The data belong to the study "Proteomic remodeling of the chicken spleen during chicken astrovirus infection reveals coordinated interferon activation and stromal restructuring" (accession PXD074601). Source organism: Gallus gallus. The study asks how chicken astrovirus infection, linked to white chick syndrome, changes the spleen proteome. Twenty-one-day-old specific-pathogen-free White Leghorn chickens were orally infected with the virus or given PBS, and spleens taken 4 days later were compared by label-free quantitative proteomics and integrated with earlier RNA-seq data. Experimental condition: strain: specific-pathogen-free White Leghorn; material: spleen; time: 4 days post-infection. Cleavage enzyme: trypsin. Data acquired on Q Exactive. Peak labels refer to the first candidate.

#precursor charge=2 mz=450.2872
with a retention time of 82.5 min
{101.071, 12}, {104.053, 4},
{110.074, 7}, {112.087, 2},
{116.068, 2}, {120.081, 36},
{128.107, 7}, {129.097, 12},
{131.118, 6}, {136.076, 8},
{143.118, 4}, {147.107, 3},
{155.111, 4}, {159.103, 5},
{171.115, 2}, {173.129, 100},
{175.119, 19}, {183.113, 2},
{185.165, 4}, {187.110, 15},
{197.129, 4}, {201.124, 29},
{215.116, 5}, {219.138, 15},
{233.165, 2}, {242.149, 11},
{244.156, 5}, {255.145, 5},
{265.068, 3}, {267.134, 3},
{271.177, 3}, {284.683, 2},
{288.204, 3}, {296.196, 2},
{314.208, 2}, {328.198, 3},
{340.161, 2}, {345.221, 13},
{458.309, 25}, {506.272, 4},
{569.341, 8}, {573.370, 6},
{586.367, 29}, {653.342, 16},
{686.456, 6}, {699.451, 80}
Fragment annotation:
  175.12 y1 +R
  288.20 y2 +L
  345.22 y3 +G
  458.31 y4 +L
  586.37 y5 +Q
  699.45 y6 +L
  201.12 b2 +TV
  314.21 b3 +L
  271.18 y2-NH3
  328.20 y3-NH3
  569.34 y5-NH3
  183.11 b2-H2O
  296.20 b3-H2O
  173.13 a2
  242.15 internal-LQ
  101.07 imm Q
  112.09 imm R-NH3
Top hit: TVLQLGLR [99%]
Chemical formula: C40H74N12O11 | Mass error: -0.2 ppm | Bond coverage: 6 of 7 | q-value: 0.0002 | Observed mass: 898.560 Da | Residues the ladder does not order: T1-V2